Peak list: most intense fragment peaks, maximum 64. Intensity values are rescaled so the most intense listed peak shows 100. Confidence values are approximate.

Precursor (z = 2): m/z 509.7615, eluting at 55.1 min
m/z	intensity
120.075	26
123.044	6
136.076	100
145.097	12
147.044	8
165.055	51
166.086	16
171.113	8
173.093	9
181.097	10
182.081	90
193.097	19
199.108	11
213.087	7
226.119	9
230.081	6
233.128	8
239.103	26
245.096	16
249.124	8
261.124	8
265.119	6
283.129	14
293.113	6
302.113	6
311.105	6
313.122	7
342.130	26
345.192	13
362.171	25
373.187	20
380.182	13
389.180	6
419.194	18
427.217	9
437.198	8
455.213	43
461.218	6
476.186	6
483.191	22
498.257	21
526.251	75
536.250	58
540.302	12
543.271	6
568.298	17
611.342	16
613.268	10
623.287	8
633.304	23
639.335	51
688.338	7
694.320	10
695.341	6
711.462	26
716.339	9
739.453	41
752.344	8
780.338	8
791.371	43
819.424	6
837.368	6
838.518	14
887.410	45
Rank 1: IPDELAPTY
Confidence: secure
Not ruled out: none found
Modified residues: none
Error: +6.4 ppm
Explained intensity: 44%
Cleavages seen: 5 of 8
From protein: Echinoderm microtubule-associated protein-like 2 (EML2, O95834)
Residues: 34-42
Organism: Homo sapiens
Measured neutral mass: 1017.508 Da
Peak labels: 136.08: imm Y, 182.08: y1, 265.12: y2-H2O, 283.13: y2, 342.13: int(PDE), 362.17: y3-H2O, 380.18: y3, 427.22: a4, 455.21: b4, 526.25: int(PDELA), 540.30: a5, 568.30: b5, 611.34: a6, 639.34: b6, 819.42: b8-H2O, 887.41: y8-H2O

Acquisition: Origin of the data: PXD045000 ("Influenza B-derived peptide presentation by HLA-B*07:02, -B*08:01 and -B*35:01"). Taxon: Homo sapiens. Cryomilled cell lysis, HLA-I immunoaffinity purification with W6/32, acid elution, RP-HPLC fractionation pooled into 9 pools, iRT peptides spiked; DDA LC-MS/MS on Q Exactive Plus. Sample conditions: strain: C1R.B*35:01; material: B-lymphoblastoid cells; genotype: transfected with HLA-B*35:01; treatment: uninfected; extract: HLA class I peptides immunopurified with W6/32 antibody; fraction: pool 6. The peptides under study were measured in the absence of a protease digestion step.